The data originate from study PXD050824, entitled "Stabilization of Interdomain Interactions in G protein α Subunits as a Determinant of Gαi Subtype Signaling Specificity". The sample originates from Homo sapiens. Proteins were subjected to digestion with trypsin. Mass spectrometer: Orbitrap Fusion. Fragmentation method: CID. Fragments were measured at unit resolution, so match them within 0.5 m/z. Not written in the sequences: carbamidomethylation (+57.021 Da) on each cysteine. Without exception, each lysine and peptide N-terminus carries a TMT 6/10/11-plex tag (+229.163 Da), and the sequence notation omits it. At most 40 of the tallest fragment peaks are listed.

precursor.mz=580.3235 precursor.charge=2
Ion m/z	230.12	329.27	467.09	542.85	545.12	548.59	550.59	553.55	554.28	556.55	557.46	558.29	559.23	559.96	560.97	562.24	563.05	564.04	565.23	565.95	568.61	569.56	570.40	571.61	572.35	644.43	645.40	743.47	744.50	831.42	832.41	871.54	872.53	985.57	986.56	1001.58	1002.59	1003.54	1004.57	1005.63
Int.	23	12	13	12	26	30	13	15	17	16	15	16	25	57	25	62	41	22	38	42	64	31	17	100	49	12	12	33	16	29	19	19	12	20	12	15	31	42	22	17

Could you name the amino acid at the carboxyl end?
R (arginine).

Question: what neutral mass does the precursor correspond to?
Subtract 1.00728 from the m/z and multiply the result by 2: 1158.632 Da.

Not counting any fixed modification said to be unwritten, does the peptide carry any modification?
None.

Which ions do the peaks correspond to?
329.27 -> b1, 571.61 -> parent-H2O++, 644.43 -> b4, 743.47 -> b5, 744.50 -> b5 13C, 831.42 -> y7, 832.41 -> y7 13C, 871.54 -> b6, 872.53 -> b6 13C, 985.57 -> b7, 986.56 -> b7 13C

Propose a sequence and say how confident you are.
VNNSVQNR (0.99)

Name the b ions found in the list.
b1, b4, b5, b6 and b7.

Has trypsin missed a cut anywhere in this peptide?
None.

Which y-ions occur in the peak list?
y7.

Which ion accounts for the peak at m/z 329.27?
The peak at m/z 329.27 comes from b1, that is, the first residue (V), charge 1+.